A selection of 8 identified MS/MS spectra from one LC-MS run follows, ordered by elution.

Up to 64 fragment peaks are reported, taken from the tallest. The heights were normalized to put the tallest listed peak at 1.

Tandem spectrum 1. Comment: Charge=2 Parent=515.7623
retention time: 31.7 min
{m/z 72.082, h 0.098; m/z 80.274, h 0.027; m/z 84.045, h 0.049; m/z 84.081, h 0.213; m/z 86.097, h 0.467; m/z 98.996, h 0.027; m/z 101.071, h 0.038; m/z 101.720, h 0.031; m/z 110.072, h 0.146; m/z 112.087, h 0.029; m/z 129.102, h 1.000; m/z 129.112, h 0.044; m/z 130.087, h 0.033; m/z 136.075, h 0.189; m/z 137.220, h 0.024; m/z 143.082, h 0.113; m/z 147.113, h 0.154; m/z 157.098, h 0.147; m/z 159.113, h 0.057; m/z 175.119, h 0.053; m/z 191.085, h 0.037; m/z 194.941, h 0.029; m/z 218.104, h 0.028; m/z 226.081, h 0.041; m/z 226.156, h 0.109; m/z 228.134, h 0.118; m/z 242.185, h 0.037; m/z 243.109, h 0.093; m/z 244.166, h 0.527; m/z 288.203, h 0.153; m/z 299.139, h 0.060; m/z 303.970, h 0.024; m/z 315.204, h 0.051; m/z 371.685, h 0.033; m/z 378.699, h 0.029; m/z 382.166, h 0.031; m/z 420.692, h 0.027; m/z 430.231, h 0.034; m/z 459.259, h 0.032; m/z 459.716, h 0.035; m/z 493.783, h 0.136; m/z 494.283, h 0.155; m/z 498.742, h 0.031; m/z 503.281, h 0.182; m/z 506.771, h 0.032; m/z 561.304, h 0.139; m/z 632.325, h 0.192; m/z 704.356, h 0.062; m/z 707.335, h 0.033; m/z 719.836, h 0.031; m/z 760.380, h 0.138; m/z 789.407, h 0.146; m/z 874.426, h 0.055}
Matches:
- [Carbamyl]-LNQESTAPK - 0.99
Monoisotopic mass: 1029.5091 Da | Order taken from the database: S5-T6
Labelled peaks:
m/z 84.045: Imm-E-H2O
m/z 84.081: Imm-K-NH3
m/z 86.097: Imm-L/I
m/z 101.071: Imm-Q
m/z 129.102: a1+
m/z 130.087: y1-NH3+
m/z 147.113: y1+
m/z 157.098: b1+
m/z 226.156: y2-H2O+
m/z 243.109: int NQ
m/z 244.166: y2+
m/z 315.204: y3+
m/z 371.685: y7-H2O++
m/z 382.166: b3-NH3+
m/z 503.281: y5+
m/z 632.325: y6+
m/z 760.380: y7+
m/z 874.426: y8+

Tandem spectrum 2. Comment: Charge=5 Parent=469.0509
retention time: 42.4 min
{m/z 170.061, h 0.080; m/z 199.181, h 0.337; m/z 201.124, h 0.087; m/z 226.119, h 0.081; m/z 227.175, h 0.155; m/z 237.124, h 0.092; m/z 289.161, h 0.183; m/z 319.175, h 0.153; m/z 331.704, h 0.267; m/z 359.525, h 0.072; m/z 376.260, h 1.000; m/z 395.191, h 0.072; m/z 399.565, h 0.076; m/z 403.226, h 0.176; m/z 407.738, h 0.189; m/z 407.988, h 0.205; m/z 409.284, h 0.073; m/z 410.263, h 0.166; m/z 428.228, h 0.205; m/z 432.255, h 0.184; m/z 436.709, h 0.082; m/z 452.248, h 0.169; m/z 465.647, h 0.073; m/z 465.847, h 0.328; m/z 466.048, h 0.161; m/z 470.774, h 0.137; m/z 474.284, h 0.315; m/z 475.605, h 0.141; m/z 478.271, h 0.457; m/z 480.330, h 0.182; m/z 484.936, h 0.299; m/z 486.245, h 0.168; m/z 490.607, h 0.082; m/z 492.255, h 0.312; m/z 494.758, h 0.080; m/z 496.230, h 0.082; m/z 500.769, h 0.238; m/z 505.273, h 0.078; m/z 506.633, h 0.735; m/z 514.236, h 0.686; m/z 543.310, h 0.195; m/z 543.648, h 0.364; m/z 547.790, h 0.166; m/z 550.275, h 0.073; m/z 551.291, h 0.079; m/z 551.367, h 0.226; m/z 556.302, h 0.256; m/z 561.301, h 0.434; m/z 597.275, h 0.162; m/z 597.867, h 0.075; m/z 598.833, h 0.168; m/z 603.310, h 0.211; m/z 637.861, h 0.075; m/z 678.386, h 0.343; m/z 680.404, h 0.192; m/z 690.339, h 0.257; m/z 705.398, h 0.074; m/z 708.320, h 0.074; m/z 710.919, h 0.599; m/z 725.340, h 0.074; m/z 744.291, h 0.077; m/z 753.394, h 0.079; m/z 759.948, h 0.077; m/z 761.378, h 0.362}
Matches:
- [Carbamyl]-RRQEIEQKLEVQAEEERK - 0.99
Monoisotopic mass: 2340.2146 Da | Order taken from the database: R1-E6, L9-E10, E16-K18
Labelled peaks:
m/z 428.228: b6++
m/z 432.255: y3+
m/z 436.709: y7-NH3++
m/z 465.647: precursor-NH3^5
m/z 484.936: b11+++
m/z 486.245: y8-NH3++
m/z 492.255: b7++
m/z 494.758: y8++
m/z 547.790: b8-NH3++
m/z 550.275: y9-H2O++
m/z 556.302: b8++
m/z 561.301: y4+
m/z 690.339: y5+
m/z 761.378: y6+

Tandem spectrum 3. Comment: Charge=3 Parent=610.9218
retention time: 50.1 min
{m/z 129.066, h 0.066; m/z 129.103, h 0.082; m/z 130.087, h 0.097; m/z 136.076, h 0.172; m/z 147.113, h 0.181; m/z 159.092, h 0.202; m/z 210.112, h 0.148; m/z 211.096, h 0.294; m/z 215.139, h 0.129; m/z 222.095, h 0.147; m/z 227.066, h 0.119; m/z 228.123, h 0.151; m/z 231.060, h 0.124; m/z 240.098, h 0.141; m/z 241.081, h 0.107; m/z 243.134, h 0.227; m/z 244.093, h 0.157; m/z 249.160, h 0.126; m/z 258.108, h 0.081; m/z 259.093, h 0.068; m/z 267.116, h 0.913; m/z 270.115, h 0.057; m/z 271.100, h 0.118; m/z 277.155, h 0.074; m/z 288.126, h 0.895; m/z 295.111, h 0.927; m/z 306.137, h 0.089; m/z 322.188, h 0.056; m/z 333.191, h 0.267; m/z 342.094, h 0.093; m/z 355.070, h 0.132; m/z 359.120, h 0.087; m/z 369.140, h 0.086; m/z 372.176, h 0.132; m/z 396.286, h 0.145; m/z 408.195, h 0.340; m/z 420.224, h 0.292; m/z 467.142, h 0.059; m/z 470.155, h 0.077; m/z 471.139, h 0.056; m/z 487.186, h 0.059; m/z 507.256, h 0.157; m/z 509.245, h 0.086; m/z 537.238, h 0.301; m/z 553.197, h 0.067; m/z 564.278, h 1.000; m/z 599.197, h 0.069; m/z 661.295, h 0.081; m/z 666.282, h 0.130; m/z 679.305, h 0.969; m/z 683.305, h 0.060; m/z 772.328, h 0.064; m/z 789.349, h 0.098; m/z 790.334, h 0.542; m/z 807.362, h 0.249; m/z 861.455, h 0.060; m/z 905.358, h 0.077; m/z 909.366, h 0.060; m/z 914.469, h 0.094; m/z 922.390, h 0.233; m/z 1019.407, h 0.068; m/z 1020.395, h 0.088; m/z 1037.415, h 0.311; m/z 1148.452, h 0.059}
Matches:
- MYIEEQDDQDGSSWK - 0.99
Monoisotopic mass: 1829.7414 Da | Order taken from the database: M1-Y2
Labelled peaks:
m/z 129.103: y1-H2O+
m/z 130.087: y1-NH3+
m/z 136.076: Imm-Y
m/z 147.113: y1+
m/z 159.092: Imm-W
m/z 215.139: int IE-CO
m/z 231.060: int DD
m/z 240.098: int EQ-H2O
m/z 241.081: int EE-H2O
m/z 243.134: int IE
m/z 244.093: int QD
m/z 249.160: int YI-CO
m/z 258.108: int EQ
m/z 259.093: int EE
m/z 267.116: a2+
m/z 277.155: int YI
m/z 295.111: b2+
m/z 333.191: y2+
m/z 359.120: int QDD
m/z 372.176: int IEE
m/z 408.195: b3+
m/z 420.224: y3+
m/z 507.256: y4+
m/z 509.245: a4+
m/z 537.238: b4+
m/z 564.278: y5+
m/z 661.295: y6-H2O+
m/z 666.282: b5+
m/z 679.305: y6+
m/z 789.349: y7-H2O+
m/z 790.334: y7-NH3+
m/z 807.362: y7+
m/z 905.358: y8-NH3+
m/z 909.366: b7+
m/z 922.390: y8+
m/z 1019.407: y9-H2O+
m/z 1020.395: y9-NH3+
m/z 1037.415: y9+
m/z 1148.452: y10-NH3+

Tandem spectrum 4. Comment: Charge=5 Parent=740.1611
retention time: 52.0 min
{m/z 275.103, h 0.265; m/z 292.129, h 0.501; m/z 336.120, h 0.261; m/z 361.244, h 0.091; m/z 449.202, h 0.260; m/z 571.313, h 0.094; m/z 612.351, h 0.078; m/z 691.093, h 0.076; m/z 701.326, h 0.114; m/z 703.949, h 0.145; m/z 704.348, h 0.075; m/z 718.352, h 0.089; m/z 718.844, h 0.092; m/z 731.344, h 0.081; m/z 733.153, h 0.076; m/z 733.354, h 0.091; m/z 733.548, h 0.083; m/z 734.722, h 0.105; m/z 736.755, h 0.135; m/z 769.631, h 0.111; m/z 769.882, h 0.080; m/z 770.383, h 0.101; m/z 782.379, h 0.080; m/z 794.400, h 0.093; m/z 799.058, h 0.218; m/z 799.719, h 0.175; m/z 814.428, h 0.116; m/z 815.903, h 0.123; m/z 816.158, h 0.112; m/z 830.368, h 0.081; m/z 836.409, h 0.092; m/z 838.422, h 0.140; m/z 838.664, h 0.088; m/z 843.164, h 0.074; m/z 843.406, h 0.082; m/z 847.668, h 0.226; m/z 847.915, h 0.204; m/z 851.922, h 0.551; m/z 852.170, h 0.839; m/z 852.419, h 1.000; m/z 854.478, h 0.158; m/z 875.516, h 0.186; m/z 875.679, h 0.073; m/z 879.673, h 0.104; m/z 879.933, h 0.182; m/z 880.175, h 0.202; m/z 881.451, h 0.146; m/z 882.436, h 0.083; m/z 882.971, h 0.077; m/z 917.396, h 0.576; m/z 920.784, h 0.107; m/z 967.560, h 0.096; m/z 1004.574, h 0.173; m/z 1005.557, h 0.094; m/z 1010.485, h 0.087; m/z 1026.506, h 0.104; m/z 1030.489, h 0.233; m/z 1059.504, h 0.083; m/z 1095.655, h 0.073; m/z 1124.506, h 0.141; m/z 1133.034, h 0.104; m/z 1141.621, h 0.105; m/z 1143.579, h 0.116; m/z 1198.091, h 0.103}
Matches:
- YQGSSVSNLHVEPC[Carbamidomethyl]GTNTHASSLQHENSSLLLTK at M+1 - 0.85
Monoisotopic mass: 3694.7646 Da | Order taken from the database: Y1-Q2, G3-L9, H10-E12, P13-T18, A20-Q24, N27-L31, L32-K34
Labelled peaks:
m/z 275.103: b2-NH3+
m/z 292.129: b2+
m/z 361.244: y3+
m/z 571.313: y10++
m/z 799.058: y22+++
m/z 814.428: y15++
m/z 875.516: y8+
m/z 882.971: y16++
m/z 920.784: y25+++
m/z 1004.574: y9+
m/z 1141.621: y10+
m/z 1198.091: y22++

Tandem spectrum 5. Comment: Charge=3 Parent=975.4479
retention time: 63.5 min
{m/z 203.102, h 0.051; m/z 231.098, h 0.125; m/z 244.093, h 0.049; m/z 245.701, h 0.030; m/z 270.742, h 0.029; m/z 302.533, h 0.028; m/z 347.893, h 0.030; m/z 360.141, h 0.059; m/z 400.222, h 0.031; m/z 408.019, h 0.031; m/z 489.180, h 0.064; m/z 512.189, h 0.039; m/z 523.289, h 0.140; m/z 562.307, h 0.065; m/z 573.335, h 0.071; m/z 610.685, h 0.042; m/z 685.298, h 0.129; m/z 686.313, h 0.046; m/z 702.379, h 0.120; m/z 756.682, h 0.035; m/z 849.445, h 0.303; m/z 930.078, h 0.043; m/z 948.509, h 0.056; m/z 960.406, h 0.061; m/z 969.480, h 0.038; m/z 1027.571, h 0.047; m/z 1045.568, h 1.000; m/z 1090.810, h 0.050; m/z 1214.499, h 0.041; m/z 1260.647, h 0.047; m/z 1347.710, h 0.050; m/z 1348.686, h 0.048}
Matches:
- TEEEPVSGSSGSWDQSSQPVFENVNVK at M+1 - 0.90
Monoisotopic mass: 2922.3155 Da | Order taken from the database: T1-E2, P5-V6, S7-Q15, S17-Q18, N23-K27
Labelled peaks:
m/z 203.102: a2+
m/z 231.098: b2+
m/z 244.093: int DQ
m/z 360.141: b3+
m/z 489.180: b4+
m/z 523.289: y9++
m/z 573.335: y5+
m/z 685.298: b6+
m/z 702.379: y6+
m/z 849.445: y7+
m/z 948.509: y8+
m/z 1027.571: y9-H2O+
m/z 1045.568: y9+
m/z 1260.647: y11+
m/z 1347.710: y12+

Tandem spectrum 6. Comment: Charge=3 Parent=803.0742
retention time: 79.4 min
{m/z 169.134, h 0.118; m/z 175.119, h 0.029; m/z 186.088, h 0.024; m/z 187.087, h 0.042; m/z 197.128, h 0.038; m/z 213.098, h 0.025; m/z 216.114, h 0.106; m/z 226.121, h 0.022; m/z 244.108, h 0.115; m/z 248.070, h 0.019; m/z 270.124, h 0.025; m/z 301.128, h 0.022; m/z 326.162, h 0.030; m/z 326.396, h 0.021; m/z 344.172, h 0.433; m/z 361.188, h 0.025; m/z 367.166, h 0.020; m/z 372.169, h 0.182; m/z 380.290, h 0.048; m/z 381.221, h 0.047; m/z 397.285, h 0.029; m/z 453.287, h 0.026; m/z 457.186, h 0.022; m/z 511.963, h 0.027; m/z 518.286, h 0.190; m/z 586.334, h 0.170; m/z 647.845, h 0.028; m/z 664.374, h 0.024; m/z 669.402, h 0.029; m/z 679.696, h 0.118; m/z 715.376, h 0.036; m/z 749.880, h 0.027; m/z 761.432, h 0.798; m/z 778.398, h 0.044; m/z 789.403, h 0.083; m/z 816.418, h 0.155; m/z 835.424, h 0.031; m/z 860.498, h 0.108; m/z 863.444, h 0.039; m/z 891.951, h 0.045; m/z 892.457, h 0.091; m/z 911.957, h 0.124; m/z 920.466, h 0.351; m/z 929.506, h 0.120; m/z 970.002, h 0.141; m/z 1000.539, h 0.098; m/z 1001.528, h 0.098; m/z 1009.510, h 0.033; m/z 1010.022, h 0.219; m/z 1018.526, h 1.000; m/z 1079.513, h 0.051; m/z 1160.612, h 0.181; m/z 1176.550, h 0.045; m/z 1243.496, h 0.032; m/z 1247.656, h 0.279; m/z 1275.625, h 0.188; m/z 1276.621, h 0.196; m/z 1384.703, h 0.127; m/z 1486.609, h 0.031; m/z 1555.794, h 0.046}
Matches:
- AGGWPVGGGLGNHSGGWVPQFLTR - 0.99
Monoisotopic mass: 2406.1981 Da | Order taken from the database: A1-G3, G9-L10, G15-W17, Q20-T23
Labelled peaks:
m/z 169.134: int PV-CO
m/z 175.119: y1+
m/z 186.088: b3+
m/z 197.128: int PV
m/z 216.114: int GW-CO
m/z 244.108: int GW
m/z 301.128: int GGW
m/z 344.172: a4+
m/z 372.169: b4+
m/z 381.221: y6++
m/z 664.374: y5+
m/z 749.880: y13++
m/z 761.432: y6+
m/z 778.398: y14++
m/z 860.498: y7+
m/z 863.444: y16++
m/z 891.951: y17++
m/z 892.457: y17++ isotope
m/z 911.957: y18-NH3++
m/z 920.466: y18++
m/z 970.002: y19++
m/z 1009.510: y20-H2O++
m/z 1010.022: y20-NH3++
m/z 1018.526: y20++
m/z 1160.612: y10+
m/z 1247.656: y11+
m/z 1384.703: y12+
m/z 1555.794: y14+

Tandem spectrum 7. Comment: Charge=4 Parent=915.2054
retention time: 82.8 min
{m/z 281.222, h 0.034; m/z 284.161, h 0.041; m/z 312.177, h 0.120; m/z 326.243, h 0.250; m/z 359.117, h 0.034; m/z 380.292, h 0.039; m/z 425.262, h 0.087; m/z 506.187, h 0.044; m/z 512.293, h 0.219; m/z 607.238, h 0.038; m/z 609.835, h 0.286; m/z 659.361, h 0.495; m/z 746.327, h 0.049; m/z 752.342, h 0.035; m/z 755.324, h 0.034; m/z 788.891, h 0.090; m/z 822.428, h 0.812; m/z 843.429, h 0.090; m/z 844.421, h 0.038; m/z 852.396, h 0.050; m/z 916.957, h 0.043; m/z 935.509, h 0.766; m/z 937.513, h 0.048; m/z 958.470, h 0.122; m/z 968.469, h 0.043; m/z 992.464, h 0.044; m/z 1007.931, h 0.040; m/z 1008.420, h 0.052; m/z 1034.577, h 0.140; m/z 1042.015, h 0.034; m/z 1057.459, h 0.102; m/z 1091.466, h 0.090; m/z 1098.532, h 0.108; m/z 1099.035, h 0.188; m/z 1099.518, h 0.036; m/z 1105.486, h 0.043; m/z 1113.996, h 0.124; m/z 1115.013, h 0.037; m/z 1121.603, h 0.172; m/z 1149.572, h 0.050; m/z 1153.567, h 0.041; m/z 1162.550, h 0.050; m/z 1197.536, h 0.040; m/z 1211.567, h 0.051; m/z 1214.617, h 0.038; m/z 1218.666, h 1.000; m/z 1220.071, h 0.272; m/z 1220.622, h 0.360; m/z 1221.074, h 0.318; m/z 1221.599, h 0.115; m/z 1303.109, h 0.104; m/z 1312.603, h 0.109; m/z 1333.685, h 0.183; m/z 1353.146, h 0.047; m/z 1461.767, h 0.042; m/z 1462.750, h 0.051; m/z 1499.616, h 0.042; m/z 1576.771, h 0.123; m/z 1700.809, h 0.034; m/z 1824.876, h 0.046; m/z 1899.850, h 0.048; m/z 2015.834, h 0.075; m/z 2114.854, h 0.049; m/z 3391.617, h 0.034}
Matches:
- VLIVDWDVHHGQGTQFTFDQDPSVLYFSIHR at M+1 - 0.90
Monoisotopic mass: 3655.7848 Da | Order taken from the database: V1-I3, V4-H10, G11-Q15, T17-F18, H30-R31
Labelled peaks:
m/z 284.161: int PSV
m/z 312.177: y2+
m/z 326.243: b3+
m/z 359.117: int DQD
m/z 425.262: y3+
m/z 506.187: int FDQD
m/z 512.293: y4+
m/z 609.835: y10++
m/z 659.361: y5+
m/z 788.891: y13++
m/z 822.428: y6+
m/z 843.429: b15++
m/z 916.957: b16++
m/z 935.509: y7+
m/z 958.470: b17-H2O++
m/z 1034.577: y8+
m/z 1098.532: b19++
m/z 1099.035: b19++ isotope
m/z 1121.603: y9+
m/z 1162.550: b20++
m/z 1211.567: b21-NH3++
m/z 1214.617: b10+
m/z 1218.666: y10+
m/z 1220.071: b21++
m/z 1303.109: b23-H2O++
m/z 1333.685: y11+
m/z 1353.146: b24-NH3++
m/z 1576.771: y13+
m/z 1824.876: y15+

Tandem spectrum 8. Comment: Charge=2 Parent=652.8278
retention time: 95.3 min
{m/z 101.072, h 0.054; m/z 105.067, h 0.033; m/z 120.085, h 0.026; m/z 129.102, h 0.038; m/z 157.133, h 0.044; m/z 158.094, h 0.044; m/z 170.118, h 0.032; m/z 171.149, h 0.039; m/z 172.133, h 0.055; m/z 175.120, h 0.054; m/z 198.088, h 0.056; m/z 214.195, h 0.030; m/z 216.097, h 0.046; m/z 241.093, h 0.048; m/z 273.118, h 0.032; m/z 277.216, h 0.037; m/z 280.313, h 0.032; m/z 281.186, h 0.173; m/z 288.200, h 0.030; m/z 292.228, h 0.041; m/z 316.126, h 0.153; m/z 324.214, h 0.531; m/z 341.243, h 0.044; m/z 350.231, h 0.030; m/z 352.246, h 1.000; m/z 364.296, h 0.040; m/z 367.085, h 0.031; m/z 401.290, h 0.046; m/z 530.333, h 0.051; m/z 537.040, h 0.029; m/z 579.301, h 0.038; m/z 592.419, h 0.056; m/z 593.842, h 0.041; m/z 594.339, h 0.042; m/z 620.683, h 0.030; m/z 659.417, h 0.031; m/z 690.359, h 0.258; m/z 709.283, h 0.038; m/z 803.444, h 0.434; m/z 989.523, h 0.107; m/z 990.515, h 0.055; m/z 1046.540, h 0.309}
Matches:
- [Carbamyl]-SQGWLC[Carbamidomethyl]ELLR - 0.99
Monoisotopic mass: 1303.6343 Da | Order taken from the database: S1-Q2
Labelled peaks:
m/z 101.072: Imm-Q
m/z 158.094: y1-NH3+
m/z 175.120: y1+
m/z 241.093: b2-H2O+
m/z 288.200: y2+
m/z 316.126: b3+
m/z 401.290: y3+
m/z 530.333: y4+
m/z 579.301: y9-NH3++
m/z 690.359: y5+
m/z 803.444: y6+
m/z 989.523: y7+
m/z 1046.540: y8+

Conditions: Species of origin: Homo sapiens. Recorded for this sample: strain: U2OS; treatment: hydroxyurea; time: 2 h; extract: His10-SUMO-2 conjugate purification (denaturing). Cleavage enzyme: trypsin. The data were collected using HCD fragmentation.